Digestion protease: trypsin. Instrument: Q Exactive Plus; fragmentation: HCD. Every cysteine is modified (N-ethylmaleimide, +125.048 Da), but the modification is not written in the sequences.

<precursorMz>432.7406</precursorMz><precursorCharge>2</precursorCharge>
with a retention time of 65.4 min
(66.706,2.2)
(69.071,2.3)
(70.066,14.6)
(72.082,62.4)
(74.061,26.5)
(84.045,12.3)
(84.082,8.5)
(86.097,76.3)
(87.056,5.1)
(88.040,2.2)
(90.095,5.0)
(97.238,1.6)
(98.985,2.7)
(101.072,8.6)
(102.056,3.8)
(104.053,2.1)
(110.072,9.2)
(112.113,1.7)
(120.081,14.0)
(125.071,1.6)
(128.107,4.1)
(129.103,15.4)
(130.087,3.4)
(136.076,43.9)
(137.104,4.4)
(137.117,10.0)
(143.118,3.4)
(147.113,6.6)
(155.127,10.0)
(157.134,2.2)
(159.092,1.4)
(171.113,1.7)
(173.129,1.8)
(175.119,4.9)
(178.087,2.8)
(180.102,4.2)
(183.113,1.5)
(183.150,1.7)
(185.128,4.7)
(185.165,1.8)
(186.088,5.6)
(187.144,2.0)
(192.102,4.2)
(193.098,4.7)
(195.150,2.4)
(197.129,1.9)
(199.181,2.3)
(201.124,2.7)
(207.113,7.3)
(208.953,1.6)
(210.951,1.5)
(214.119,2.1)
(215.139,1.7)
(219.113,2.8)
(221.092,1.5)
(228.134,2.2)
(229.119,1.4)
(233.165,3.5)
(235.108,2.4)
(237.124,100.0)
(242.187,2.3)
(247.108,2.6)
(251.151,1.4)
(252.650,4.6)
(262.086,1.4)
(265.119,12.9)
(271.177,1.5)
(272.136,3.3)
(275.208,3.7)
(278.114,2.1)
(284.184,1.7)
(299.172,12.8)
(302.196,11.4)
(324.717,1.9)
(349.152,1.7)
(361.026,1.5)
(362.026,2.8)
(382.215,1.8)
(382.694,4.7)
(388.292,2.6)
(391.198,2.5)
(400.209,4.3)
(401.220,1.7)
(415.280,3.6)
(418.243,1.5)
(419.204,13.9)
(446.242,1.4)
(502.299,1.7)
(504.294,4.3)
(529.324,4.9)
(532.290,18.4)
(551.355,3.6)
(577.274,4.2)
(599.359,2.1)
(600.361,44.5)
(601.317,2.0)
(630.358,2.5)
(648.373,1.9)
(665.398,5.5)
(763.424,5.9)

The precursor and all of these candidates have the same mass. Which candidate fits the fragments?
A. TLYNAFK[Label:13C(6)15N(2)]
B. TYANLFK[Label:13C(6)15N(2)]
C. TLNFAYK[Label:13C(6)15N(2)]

Final answer: B, TYANLFK[Label:13C(6)15N(2)].

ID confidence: 0.99
Peak assignments:
a1 74.061
imm. L/I 86.097
imm. N 87.056
imm. F 120.081
imm. Y 136.076
y1-H2O 137.117
y1 155.127
internal-AN 186.088
internal-YA-CO 207.113
internal-NL 228.134
internal-YA 235.108
a2 237.124
b2-H2O 247.108
b2 265.119
y2-H2O 284.184
internal-ANL 299.172
y2 302.196
internal-YAN 349.152
y6++ 382.215
y3 415.280
internal-ANLF 446.242
y4 529.324
y5 600.361
y6 763.424